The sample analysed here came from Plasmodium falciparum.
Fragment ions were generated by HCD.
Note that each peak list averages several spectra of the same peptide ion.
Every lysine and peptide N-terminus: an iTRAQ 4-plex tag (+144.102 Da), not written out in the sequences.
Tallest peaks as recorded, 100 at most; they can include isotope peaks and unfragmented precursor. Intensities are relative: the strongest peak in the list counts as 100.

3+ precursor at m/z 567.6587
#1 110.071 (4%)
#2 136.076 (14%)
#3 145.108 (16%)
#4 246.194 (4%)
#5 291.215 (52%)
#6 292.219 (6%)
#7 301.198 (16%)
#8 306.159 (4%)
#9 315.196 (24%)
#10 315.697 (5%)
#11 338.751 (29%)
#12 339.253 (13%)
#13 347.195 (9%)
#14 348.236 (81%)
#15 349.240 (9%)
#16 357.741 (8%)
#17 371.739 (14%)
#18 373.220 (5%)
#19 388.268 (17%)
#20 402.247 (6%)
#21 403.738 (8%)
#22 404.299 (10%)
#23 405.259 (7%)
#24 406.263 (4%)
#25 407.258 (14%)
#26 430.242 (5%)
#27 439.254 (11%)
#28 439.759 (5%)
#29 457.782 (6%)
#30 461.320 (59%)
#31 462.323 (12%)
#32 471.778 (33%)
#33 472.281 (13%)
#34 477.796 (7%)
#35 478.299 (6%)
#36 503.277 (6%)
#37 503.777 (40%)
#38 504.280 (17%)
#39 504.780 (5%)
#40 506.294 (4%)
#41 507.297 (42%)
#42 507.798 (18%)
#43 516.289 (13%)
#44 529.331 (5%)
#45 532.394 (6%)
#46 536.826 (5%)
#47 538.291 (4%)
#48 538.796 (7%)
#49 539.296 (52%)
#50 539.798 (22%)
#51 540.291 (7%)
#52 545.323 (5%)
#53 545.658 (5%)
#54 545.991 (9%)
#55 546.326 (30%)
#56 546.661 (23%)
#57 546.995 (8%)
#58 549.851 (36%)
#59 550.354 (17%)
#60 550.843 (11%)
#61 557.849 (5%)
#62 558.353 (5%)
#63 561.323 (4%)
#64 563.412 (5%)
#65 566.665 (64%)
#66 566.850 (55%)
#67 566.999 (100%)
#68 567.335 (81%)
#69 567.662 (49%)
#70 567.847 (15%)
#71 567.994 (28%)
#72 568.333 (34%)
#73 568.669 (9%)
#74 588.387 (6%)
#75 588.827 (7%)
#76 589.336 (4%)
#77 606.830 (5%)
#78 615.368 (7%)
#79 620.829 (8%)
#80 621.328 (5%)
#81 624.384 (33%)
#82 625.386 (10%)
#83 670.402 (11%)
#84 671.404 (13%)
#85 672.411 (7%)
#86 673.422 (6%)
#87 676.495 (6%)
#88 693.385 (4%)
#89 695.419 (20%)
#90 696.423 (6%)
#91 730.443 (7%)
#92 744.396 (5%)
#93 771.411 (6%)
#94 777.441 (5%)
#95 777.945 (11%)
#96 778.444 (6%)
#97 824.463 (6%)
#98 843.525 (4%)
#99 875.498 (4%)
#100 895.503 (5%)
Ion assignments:
136.076	imm. Y
145.108	intact tag
291.215	y1
292.219	y1 isotope
347.195	b3^2
348.236	y2
349.240	y2 isotope
402.247	internal-KE
403.738	b4^2
439.254	b5^2
439.759	b5^2 isotope
461.320	y3
462.323	y3 isotope
503.777	b6^2
504.280	b6^2 isotope
504.780	b6^2 2nd isotope
539.296	b7^2
539.798	b7^2 isotope
540.291	b7^2 2nd isotope
546.326	b2-H2O
567.662	prec^3
567.994	prec^3 isotope
568.333	prec^3 2nd isotope
568.669	prec^3 3rd isotope
620.829	b8^2
621.328	b8^2 isotope
624.384	y4
625.386	y4 isotope
693.385	b3
695.419	y5
696.423	y5 isotope
824.463	y6
895.503	y7
Sequence: M[Oxidation]KEIAEAYLGK
Conf.: 0.99
Other contenders: none
PTMs: oxidation on M1
Molecular formula: C68[13C]9H129N16[15N]3O21S
Calculated monoisotopic mass: 1699.9544 Da
Bonds covered: 8 of 10